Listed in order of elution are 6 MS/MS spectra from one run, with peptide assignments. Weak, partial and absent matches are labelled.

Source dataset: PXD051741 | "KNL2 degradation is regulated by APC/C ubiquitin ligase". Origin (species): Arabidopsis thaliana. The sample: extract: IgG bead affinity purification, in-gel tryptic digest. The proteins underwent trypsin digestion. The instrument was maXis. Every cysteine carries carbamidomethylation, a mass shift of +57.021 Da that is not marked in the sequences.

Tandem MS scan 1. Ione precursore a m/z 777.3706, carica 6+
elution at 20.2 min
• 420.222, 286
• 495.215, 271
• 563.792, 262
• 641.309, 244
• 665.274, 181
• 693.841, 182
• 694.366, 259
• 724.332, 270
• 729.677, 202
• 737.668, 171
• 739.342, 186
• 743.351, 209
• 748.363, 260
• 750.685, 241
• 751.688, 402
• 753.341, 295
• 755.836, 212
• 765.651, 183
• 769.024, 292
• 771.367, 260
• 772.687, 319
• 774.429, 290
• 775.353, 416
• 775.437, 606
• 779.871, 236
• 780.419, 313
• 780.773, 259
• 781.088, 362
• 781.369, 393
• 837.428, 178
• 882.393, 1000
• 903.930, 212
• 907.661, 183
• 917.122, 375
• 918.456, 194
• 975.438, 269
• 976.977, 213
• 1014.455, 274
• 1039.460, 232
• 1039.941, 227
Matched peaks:
y12-H2O^2 641.309
y13^2 693.841
y25^3 917.122
y19^2 976.977
b8 1014.455
First choice: RSEEQQQQQQQQQQQQQQQQRPPPSSTSSSVADNNRPPSR
Chance of being right: 60%

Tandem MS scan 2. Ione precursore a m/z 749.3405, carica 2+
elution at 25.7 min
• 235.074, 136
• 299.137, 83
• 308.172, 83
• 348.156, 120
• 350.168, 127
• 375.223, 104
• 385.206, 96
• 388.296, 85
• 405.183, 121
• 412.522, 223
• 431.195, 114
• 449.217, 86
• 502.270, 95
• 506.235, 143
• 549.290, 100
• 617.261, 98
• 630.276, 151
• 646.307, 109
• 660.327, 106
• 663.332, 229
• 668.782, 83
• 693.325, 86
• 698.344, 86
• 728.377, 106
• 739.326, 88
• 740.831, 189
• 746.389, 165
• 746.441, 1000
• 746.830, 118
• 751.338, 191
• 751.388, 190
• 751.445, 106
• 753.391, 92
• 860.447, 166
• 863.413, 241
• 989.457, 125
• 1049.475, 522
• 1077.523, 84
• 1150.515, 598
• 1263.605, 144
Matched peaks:
b2 235.074
b3 348.156
y3 375.223
b4-CH4SO 385.206
b4-H2O 431.195
b5 506.235
y5 549.290
b6-H2O 617.261
y6-NH3 646.307
y6 663.332
prec-NH3^2 740.831
y8 863.413
y10 1049.475
y11 1150.515
y12 1263.605
First choice: M[Oxidation]SLTGEAENSSDIK
Chance of being right: 99%
Theoretical neutral mass: 1496.6665 Da
Mass error: -0.0 ppm
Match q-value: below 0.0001

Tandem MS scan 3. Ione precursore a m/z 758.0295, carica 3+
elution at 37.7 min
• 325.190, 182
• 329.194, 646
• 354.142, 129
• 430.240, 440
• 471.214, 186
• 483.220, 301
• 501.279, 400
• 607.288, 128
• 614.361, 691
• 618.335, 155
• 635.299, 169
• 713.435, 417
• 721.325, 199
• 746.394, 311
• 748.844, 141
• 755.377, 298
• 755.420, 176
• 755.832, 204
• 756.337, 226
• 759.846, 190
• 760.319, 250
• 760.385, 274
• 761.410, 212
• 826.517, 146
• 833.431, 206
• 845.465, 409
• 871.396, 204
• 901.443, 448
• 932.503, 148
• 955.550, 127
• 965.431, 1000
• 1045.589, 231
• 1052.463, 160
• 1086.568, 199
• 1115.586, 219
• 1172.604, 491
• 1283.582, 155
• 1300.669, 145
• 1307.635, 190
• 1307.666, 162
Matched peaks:
y8^2 483.220
y5-NH3 607.288
b5 618.335
b6 746.394
b7 845.465
y8 965.431
y9 1052.463
First choice: RSQFVQVFNNSPDETAYNR
Chance of being right: 90%
Theoretical neutral mass: 2271.0669 Da
Mass error: -0.1 ppm
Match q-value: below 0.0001
Likely also present: ITQGCEIVIATPGR/2 at m/z 757.90, with y3 329.194, y4 430.240, y5 501.279, y6 614.361, y7 713.435, y8 826.517, b8 901.443, y9 955.550, y10 1115.586, y11 1172.604, y12 1300.669

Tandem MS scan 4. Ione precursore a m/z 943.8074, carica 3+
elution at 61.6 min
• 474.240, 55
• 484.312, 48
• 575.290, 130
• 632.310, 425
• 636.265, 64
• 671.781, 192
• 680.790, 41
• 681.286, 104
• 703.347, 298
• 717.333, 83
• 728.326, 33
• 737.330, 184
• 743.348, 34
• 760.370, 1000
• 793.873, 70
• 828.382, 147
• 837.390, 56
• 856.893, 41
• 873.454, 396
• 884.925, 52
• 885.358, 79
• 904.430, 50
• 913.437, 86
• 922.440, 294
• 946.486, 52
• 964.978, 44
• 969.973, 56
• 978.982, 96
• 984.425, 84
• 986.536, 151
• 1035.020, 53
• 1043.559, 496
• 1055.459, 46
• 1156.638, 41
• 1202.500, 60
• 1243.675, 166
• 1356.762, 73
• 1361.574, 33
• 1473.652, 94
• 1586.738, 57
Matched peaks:
y4 474.240
y5 575.290
y6 632.310
b12-H2O^2 636.265
b13-H2O^2 671.781
b13^2 680.790
y7 703.347
b14-H2O^2 728.326
b14^2 737.330
y8-NH3 743.348
y8 760.370
b15^2 793.873
b16-H2O^2 828.382
b16^2 837.390
y9 873.454
b17-H2O^2 884.925
b8 885.358
b18-H2O^2 913.437
b18^2 922.440
b19-H2O^2 969.973
b19^2 978.982
b9 984.425
y10 986.536
y11 1043.559
b10 1055.459
y12 1156.638
b11 1202.500
y13 1243.675
y14 1356.762
b14 1473.652
b15 1586.738
First choice: LSHDTDSEVAM[Oxidation]SAIISLGLIGAGTNNAR
Chance of being right: 99%
Theoretical neutral mass: 2828.3974 Da
Mass error: +1.0 ppm
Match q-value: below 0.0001
Protein: 26S proteasome non-ATPase regulatory subunit 2 homolog A (RPN1A, Q9SIV2)
Protein's organism: Arabidopsis thaliana

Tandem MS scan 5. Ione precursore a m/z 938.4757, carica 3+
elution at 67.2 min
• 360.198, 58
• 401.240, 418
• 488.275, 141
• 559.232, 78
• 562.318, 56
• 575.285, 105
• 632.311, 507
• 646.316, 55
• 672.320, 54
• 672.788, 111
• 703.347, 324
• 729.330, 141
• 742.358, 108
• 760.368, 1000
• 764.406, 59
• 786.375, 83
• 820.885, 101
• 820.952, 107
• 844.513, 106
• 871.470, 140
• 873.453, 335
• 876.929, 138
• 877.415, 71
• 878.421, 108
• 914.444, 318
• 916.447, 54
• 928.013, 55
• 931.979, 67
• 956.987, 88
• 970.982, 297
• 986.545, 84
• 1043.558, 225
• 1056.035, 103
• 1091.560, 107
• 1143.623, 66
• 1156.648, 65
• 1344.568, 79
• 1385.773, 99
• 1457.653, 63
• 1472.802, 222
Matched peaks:
y3 360.198
y5 575.285
y6 632.311
b13^2 672.788
y7 703.347
b14^2 729.330
y8-H2O 742.358
y8 760.368
y18-NH3^2 871.470
y9 873.453
b17-H2O^2 876.929
b18^2 914.444
b19^2 970.982
y10 986.545
y11 1043.558
b21^2 1056.035
b22^2 1091.560
y12 1156.648
b13 1344.568
b14 1457.653
First choice: LSHDTDSEVAMSAIISLGLIGAGTNNAR
Chance of being right: 55%
Also possible: LSHDTDSEVAM[Oxidation]AAIISLGLIGAGTNNAR (confidence 30%)
The evidence is split between these peptides.

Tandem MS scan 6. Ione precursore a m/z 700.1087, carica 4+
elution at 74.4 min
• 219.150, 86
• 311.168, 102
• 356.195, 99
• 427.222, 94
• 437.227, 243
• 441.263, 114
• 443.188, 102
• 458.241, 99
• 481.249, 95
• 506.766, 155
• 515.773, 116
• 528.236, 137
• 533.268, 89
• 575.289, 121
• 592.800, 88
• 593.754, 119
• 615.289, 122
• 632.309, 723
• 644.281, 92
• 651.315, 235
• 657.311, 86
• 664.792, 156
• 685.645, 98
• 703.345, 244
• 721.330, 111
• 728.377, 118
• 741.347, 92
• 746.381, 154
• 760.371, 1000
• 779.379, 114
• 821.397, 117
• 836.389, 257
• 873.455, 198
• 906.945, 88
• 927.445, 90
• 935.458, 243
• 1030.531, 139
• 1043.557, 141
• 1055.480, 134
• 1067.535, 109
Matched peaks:
y9^2 437.227
b8^2 443.188
b10^2 528.236
y5 575.289
b11^2 593.754
y6-NH3 615.289
y6 632.309
b13^2 664.792
y7 703.345
b14^2 721.330
y8 760.371
b16^2 821.397
y9 873.455
y11 1043.557
First choice: LSHDTDSEVAMAAIISLGLIGAGTNNAR
Chance of being right: 90%
Theoretical neutral mass: 2796.4076 Da
Mass error: -0.7 ppm
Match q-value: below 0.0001